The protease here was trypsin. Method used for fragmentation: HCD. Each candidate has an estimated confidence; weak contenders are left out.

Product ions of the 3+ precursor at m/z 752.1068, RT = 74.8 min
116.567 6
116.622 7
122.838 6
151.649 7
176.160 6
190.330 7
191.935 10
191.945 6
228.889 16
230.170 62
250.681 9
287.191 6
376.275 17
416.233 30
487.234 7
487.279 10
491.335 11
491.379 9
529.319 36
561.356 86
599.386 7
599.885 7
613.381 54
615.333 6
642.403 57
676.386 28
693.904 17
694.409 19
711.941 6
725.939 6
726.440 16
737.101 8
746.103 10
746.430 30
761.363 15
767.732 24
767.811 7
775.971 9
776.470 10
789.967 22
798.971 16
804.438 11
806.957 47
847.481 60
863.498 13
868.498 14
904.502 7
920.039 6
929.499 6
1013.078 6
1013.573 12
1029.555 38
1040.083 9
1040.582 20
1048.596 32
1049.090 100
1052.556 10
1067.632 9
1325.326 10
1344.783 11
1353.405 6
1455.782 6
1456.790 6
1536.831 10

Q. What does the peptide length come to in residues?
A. The peptide has 14 residues.

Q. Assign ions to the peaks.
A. 376.275 y(1) +K[TMT6plex], 561.356 y(3) +NA, 676.386 y(4) +N[Deamidated], 804.438 y(5) +Q, 1029.555 y(7) +PQ, 693.904 y(8)^2+ +K[TMT6plex], 806.957 y(10)^2+ +PE, 863.498 y(11)^2+ +L, 920.039 y(12)^2+ +I, 287.191 b(1) +[TMT6plex]-G, 416.233 b(2) +E, 529.319 b(3) +I, 642.403 b(4) +L, 868.498 b(6) +PE, 613.381 b(7)^2+ +K[TMT6plex], 725.939 b(9)^2+ +PQ, 789.967 b(10)^2+ +Q, 847.481 b(11)^2+ +N[Deamidated], 904.502 b(12)^2+ +N, 746.103 parent-18^3+, 746.430 parent-17^3+, 230.170 cleaved tag, 694.409 y(8)^2+ isotope

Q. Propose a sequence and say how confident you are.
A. [TMT6plex]-GEILPEK[TMT6plex]PQQN[Deamidated]NAK[TMT6plex]
Reliability: firm, 99%

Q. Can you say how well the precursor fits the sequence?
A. Calc. m/z 752.1052, error +2.1 ppm.

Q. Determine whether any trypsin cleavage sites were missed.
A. No, none.

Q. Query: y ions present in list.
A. y1, y3, y4, y5, y7, y8, y10, y11 and y12.

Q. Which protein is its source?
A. Small ribosomal subunit protein uS3 (rpsC, A0A0E3CPD9), residues 204 to 217.